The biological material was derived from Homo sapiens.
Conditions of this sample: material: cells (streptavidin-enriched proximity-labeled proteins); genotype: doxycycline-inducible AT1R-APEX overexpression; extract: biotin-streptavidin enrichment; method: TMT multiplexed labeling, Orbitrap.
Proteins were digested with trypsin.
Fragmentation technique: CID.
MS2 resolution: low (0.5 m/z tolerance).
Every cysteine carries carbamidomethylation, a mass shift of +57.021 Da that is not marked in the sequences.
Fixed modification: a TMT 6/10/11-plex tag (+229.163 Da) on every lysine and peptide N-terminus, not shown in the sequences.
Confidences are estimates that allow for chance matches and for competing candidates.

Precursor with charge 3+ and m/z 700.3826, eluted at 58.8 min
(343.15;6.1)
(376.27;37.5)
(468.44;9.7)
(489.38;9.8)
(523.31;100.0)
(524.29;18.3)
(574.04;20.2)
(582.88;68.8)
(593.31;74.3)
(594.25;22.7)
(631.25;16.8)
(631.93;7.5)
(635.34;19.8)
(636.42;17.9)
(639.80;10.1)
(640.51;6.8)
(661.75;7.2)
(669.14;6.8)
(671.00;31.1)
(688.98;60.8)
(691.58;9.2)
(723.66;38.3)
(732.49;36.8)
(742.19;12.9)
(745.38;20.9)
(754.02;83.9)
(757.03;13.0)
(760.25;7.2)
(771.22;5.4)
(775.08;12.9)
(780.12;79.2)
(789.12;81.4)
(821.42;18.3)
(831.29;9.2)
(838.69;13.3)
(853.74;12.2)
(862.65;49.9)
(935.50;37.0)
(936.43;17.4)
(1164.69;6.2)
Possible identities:
1) HLIPMNPNDDSLFK [99%]
Modifications: only the fixed ones | Molecular formula: C89[13C]8H153N21[15N]2O26S | Precursor error: -1.3 ppm | Intensity explained: 76% | Backbone bonds with an ion: 8 of 13 | Protein match: Plastin-1 (PLS1, Q14651) | Protein's organism: Homo sapiens | Order not fixed by the main ion series: H1-I3, P4-M5, P7-N8
Interpreted peaks: 376.27 -> y1; 523.31 -> y2; 636.42 -> y3; 1164.69 -> y8; 582.88 -> y8 2+; 639.80 -> y9 2+; 754.02 -> y11 2+; 593.31 -> b3; 935.50 -> b6; 468.44 -> b6 2+; 574.04 -> b8 2+; 688.98 -> b10 2+; 732.49 -> b11 2+; 789.12 -> b12 2+; 862.65 -> b13 2+; 780.12 -> b12-H2O 2+; 631.25 -> b9 2+ or y9-NH3 2+; 821.42 -> b5 or y5-NH3; 524.29 -> y2 isotope; 594.25 -> b3 isotope